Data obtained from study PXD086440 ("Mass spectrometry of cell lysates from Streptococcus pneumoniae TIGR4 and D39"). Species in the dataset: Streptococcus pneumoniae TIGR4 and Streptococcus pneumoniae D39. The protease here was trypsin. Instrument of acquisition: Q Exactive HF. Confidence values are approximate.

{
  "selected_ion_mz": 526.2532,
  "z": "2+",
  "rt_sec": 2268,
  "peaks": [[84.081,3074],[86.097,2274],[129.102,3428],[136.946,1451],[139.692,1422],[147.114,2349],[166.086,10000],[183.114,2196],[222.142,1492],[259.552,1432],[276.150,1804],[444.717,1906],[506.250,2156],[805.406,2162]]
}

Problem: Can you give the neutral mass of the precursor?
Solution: Result 1050.492 Da; calc: (m/z − 1.00728) × 2.

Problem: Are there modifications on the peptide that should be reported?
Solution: Yes, it carries oxidation on M2.

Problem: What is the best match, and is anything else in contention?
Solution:
1. VM[Oxidation]GEITEEK (confidence 0.99)

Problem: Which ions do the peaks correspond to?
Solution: {"y1 +K": 147.114, "y2 +E": 276.150, "y4 +TE": 506.250, "y7 +GEI": 805.406, "y1-H2O": 129.102, "b2-CH4SO": 183.114, "immonium K-NH3": 84.081, "immonium L/I": 86.097}

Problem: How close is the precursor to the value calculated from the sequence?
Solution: Calc. m/z 526.2524, error +1.4 ppm.

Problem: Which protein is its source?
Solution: GMP synthase [glutamine-hydrolyzing] (guaA, Q04JQ8, Streptococcus pneumoniae), residues 407 to 415.